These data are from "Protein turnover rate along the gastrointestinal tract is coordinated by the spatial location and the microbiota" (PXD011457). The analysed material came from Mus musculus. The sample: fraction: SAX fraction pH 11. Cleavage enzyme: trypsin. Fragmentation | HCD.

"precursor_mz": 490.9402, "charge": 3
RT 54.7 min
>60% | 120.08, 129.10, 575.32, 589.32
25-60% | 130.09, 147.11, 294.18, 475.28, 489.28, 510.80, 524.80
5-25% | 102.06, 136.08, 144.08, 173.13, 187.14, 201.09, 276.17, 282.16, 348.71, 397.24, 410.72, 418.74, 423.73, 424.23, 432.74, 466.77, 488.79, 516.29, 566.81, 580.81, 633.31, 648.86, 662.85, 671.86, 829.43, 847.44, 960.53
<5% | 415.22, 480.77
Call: RYSRSLTIAEFK
ID confidence: confident
Modified residues: none
Calculated monoisotopic mass: 1469.7991 Da
Precursor mass error: -0.2 ppm
Backbone bonds with an ion: 6 of 11
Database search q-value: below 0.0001
Source protein: Tubulin-folding cofactor B (Tbcb, Q9D1E6)
Protein's organism: Mus musculus
Order not shown by the fragments: R1-R4, S5-T7
Annotation: imm. E at 102.06; imm. F at 120.08; y1-H2O at 129.10; y1-NH3 at 130.09; imm. Y at 136.08; y1 at 147.11; AE internal at 201.09; y2-H2O at 276.17; b4^2+ at 282.16; y2 at 294.18; TIAE internal at 415.22; b7-H2O^2+ at 423.73; b7-NH3^2+ at 424.23; b7^2+ at 432.74; b8-NH3^2+ at 480.77; b8^2+ at 489.28; b9-NH3^2+ at 516.29; b9^2+ at 524.80; b10-NH3^2+ at 580.81; b10^2+ at 589.32; b5-NH3 at 633.31; y11-H2O^2+ at 648.86; b11^2+ at 662.85; b7-NH3 at 847.44; b8-NH3 at 960.53